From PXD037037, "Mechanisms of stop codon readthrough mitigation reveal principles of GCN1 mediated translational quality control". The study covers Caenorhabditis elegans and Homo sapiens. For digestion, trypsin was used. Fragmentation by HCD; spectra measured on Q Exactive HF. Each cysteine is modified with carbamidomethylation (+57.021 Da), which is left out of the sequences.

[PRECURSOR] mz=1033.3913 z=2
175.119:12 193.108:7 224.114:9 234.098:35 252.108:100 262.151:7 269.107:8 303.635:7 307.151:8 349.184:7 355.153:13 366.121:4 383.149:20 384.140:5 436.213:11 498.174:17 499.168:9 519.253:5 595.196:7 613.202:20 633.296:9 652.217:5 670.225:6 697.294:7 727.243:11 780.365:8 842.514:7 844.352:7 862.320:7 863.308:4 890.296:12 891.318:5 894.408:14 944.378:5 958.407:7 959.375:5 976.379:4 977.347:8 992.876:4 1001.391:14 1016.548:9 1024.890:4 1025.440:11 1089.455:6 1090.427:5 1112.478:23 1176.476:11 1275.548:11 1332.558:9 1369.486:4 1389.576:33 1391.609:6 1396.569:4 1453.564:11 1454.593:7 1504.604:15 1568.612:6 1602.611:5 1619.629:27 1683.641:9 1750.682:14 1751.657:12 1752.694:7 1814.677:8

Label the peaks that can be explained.
ion	m/z
y1 +R	175.119
y2 +S	262.151
y3 +S	349.184
y4 +S	436.213
y6 +NM(+15.99)	697.294
y7 +F	844.352
y8 +N	958.407
y9 +M	1089.455
y10 +S	1176.476
y12 +GY	1396.569
y13 +G	1453.564
y14 +D	1568.612
y15 +D	1683.641
y16 +M	1814.677
y17^2 +H	976.379
b3 +GGH	252.108
b4 +M	383.149
b5 +D	498.174
b6 +D	613.202
b7 +G	670.225
b8 +G	727.243
b9 +Y	890.296
b10 +S	977.347
b13 +MNF	1369.486
y5-CH4SO	519.253
y6-CH4SO	633.296
y7-CH4SO	780.365
y8-CH4SO	894.408
y9-CH4SO	1025.440
y10-CH4SO	1112.478
y11-CH4SO	1275.548
y12-CH4SO	1332.558
y13-CH4SO	1389.576
y14-CH4SO	1504.604
y15-CH4SO	1619.629
y16-CH4SO	1750.682
y17-CH4SO^2	944.378
b3-H2O	234.098
b6-H2O	595.196
b7-H2O	652.217
a3	224.114
a4	355.153
a9	862.320
parent-CH4SO^2	1001.391
parent-NH3^2	1024.890
int HM	269.107

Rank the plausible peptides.
#1 GGHMDDGGYSMNFNM(+15.99)SSSR, 99%

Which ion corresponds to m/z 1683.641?
That's y15 at m/z 1683.641, in other words the last 15 residues (DDGGYSMNFNMSSSR), charge 1+.

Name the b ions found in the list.
b3, b4, b5, b6, b7, b8, b9, b10 and b13.

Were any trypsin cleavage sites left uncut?
No site was missed.

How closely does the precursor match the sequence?
Using the theoretical m/z of 1033.3935, one obtains an error of -2.1 ppm.